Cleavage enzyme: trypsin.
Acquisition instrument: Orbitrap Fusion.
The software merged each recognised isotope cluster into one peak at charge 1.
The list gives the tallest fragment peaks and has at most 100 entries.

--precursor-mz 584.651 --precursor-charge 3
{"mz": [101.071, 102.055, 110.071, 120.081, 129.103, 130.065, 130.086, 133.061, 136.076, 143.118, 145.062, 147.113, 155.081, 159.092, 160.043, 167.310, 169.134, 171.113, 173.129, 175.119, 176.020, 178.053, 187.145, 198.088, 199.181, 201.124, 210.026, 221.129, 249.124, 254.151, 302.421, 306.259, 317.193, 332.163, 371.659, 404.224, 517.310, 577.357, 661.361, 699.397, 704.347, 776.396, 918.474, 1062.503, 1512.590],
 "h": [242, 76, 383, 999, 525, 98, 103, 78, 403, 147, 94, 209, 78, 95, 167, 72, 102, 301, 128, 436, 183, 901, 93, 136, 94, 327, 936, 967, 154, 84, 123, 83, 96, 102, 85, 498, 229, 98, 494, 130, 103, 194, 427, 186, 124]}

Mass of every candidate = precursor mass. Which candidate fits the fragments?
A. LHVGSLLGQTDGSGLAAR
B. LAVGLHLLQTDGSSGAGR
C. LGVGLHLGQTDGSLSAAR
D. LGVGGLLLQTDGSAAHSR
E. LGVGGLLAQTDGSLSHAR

Option: C; peptide: LGVGLHLGQTDGSLSAAR. In terms of matched b and y ions, the counts are 2 for A, 1 for B, 9 for C, 2 for D and 2 for E.

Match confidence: near certain, 99%
Interpreted peaks:
101.071 → Imm-Q
110.071 → Imm-H
143.118 → a2
171.113 → b2
175.119 → y1
317.193 → y3
404.224 → y4
517.310 → y5
577.357 → b6
661.361 → y7
776.396 → y8
1062.503 → y11